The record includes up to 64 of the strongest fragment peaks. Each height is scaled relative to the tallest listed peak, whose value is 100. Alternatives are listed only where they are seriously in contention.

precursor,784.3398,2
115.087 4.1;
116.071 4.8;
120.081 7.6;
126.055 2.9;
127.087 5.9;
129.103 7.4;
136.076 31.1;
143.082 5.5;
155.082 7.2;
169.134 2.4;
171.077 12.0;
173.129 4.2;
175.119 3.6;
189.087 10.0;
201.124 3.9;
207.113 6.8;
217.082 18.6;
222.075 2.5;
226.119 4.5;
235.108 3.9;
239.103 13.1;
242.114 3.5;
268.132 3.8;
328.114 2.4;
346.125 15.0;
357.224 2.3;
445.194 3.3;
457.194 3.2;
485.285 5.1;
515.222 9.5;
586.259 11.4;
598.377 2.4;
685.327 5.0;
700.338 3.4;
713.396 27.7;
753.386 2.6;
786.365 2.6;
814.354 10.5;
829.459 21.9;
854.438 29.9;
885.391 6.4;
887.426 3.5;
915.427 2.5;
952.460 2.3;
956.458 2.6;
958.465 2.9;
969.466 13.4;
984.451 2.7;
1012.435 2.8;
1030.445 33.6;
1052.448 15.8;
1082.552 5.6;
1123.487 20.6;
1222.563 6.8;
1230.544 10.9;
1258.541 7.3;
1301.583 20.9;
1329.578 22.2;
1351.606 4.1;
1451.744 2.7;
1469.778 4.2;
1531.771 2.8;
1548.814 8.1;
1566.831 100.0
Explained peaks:
imm Y 136.076
a2 189.087
b2 217.082
y2 239.103
b3-H2O 328.114
b3 346.125
b4 445.194
a9 887.426
b9 915.427
b10-H2O 1012.435
b10 1030.445
y10 1052.448
y11 1123.487
y12 1222.563
a12 1230.544
b12 1258.541
a13 1301.583
b13 1329.578
y13 1351.606
Proposed sequence: SEEVAGGREDPMAYG
Match confidence: 0.99
Other possibilities: none found
Molecular formula: C64H98N18O26S
Theoretical neutral mass: 1566.6620 Da
Precursor error: +1.9 ppm
Cleavages seen: 8 of 14
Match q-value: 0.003
Protein: Ameloblastin (AMBN, Q9NP70)
Protein's organism: Homo sapiens
Residues the ladder does not order: S1-E2, G6-E9, P11-M12, Y14-G15

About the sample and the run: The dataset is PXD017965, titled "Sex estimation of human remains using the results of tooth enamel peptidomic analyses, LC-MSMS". The sample was obtained from Homo sapiens. Recorded for this sample: material: tooth enamel (archaeological remains). Take into account that no protease digestion was applied to these peptides. Instrument for these spectra: Q Exactive.